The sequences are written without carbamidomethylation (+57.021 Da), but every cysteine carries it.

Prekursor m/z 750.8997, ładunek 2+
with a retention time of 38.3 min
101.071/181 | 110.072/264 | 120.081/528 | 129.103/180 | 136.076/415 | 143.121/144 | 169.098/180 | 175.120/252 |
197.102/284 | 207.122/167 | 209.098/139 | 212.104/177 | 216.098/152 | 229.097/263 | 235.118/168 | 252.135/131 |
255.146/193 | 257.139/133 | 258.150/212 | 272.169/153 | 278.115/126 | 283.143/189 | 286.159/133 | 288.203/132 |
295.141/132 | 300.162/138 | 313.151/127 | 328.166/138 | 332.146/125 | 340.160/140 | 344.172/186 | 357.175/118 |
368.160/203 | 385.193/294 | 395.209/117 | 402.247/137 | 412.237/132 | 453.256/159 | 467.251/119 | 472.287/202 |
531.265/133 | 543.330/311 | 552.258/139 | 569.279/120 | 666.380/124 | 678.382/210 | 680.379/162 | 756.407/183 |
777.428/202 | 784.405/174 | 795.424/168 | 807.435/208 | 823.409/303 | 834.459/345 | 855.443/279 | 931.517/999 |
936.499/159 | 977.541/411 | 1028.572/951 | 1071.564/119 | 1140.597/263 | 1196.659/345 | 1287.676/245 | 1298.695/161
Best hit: GRFYGLELYGGLR [very high, 99%]
Mass error: -2.4 ppm; Bonds covered: 9 of 12; Organism: Oryctolagus cuniculus; Neutral mass: 1499.785 Da; Residues whose order the peaks leave open: G1-R2, G5-L6
Peak annotations:
- 175.120: y1
- 288.203: y2
- 402.247: y4
- 678.382: y6
- 807.435: y7
- 977.541: y9
- 1140.597: y10
- 1287.676: y11
- 823.409: b7
- 936.499: b8
- 395.209: y7-H2O^2
- 197.102: b2-NH3
- 344.172: b3-NH3
- 278.115: int(YGG)
- 368.160: int(FYG)
- 120.081: immonium F
- 136.076: immonium Y

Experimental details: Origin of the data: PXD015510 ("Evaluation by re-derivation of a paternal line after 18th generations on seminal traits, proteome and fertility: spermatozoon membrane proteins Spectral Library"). Sample organism: Oryctolagus cuniculus cuniculus. Sample conditions: strain: paternal line R; material: spermatozoa. Protease used: trypsin. The experiment used TripleTOF 5600 as its mass spectrometer.